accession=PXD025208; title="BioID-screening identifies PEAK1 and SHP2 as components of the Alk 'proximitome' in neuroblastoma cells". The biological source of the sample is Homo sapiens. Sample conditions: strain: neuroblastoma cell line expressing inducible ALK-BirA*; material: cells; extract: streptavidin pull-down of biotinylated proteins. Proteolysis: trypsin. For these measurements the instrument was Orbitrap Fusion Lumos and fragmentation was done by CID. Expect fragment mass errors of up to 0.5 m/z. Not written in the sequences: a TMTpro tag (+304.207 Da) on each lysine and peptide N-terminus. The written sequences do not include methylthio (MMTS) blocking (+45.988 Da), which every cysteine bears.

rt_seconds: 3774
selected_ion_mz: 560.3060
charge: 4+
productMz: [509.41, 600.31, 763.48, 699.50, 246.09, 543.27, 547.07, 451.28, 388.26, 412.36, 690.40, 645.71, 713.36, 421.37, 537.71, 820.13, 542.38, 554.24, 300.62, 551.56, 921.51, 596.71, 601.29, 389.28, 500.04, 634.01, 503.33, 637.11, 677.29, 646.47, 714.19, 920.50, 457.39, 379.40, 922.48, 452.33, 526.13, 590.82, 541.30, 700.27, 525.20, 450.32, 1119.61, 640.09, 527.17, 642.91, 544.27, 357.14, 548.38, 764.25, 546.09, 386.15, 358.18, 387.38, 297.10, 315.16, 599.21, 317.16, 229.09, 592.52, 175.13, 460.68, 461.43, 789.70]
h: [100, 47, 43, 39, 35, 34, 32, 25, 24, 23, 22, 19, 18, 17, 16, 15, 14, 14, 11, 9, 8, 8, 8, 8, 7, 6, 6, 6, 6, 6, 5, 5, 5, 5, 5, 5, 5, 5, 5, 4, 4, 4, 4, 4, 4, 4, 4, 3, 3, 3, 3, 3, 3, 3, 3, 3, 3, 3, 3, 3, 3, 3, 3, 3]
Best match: FGLESHAHTIQICK (0.99)
Elemental formula: C87[13C]14H162N22[15N]4O26S2 | Precursor mass error: +0.1 ppm | Intensity explained: 51% | Protein: ATP-binding cassette sub-family F member 1 (ABCF1, Q8NE71) | Position in protein: 729-742 | Species: Homo sapiens | Measured neutral mass: 2237.195 Da
Fragment matches: {"y2++": 300.62, "y4++": 421.37, "y1": 451.28, "b2 or b11+++": 509.41, "b12+++": 547.07, "b8++": 592.52, "y2": 600.31, "y2 13C": 601.29, "b9++": 642.91, "b10-H2O++": 690.40, "b10++": 699.50, "y3": 713.36, "y3 13C": 714.19, "b11++": 763.48, "b12++": 820.13}